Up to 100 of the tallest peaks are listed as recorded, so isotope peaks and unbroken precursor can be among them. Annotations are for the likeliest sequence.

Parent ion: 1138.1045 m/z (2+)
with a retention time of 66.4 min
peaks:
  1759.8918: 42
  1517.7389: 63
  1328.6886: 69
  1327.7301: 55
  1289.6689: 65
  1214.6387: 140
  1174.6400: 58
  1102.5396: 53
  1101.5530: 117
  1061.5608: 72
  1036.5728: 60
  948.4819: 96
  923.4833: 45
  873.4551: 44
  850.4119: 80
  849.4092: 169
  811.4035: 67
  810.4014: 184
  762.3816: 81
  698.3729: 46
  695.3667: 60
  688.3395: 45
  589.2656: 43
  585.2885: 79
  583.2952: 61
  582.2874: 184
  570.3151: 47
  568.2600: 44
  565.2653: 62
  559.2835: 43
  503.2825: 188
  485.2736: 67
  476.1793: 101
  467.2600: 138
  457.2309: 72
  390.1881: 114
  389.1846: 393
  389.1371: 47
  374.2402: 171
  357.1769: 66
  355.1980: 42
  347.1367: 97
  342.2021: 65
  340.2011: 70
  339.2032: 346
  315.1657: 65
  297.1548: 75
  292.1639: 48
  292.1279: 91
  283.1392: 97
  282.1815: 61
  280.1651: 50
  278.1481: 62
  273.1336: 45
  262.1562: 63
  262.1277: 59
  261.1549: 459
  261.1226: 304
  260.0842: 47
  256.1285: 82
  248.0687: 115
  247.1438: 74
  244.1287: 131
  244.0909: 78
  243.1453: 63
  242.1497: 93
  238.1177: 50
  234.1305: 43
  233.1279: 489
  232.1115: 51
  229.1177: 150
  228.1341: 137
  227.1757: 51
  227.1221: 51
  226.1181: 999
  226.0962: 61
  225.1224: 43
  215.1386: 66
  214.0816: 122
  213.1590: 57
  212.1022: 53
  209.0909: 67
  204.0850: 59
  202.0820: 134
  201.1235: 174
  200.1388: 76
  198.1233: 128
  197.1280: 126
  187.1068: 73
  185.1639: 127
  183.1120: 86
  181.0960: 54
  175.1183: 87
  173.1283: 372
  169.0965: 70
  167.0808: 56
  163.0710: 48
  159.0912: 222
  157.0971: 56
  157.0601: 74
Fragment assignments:
261.1549,y2 +NK
374.2402,y3 +I
503.2825,y4 +E
762.3816,y6 +C[+57.0215]V
849.4092,y7 +S
948.4819,y8 +V
1061.5608,y9 +L
1174.6400,y10 +I
1289.6689,y11 +D
292.1639,b2 +KY
873.4551,b7
1101.5530,b9 +LD
1214.6387,b10 +I
1327.7301,b11 +L
243.1453,y2-H2O
244.1287,y2-NH3
485.2736,y4-H2O
262.1562,y2 isotope
850.4119,y7 isotope
Assignment: KYPQLQDLDILVSC[+57.0215]VEINK
Estimated probability: 99%
Other contenders: none found
Calculated monoisotopic mass: 2274.1930 Da | Backbone bonds with an ion: 11 of 18 | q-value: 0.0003 | Residues the ladder does not order: K1-Y2, P3-D7, C14-V15, N18-K19

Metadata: The digesting enzyme was trypsin. Fragmentation method: HCD.